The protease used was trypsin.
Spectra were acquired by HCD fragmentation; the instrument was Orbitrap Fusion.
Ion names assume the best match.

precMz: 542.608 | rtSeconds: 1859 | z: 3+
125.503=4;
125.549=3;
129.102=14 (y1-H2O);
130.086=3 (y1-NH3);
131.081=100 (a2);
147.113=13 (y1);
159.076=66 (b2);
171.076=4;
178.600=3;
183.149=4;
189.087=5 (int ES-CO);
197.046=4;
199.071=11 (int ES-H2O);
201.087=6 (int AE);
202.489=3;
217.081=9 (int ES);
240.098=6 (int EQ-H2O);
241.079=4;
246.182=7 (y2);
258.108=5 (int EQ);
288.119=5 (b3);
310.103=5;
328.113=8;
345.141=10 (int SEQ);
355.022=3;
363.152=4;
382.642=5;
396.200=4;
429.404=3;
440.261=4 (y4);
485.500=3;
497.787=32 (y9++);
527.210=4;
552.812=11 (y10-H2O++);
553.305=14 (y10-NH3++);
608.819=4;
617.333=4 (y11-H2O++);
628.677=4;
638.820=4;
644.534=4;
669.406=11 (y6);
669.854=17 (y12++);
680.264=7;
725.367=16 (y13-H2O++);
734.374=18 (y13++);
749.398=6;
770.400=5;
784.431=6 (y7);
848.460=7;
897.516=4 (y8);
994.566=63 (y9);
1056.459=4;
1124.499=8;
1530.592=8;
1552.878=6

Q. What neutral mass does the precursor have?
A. Take the m/z, subtract 1.00728, multiply what remains by 3, and you get 1624.802 Da.

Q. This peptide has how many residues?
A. 15 residues in total.

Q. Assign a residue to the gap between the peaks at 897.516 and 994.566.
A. It works out to 97.050, which fits proline (P) (residue mass 97.053).

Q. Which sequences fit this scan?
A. SAESEQPLDKTGHVK 99%

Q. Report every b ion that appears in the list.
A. b2 and b3.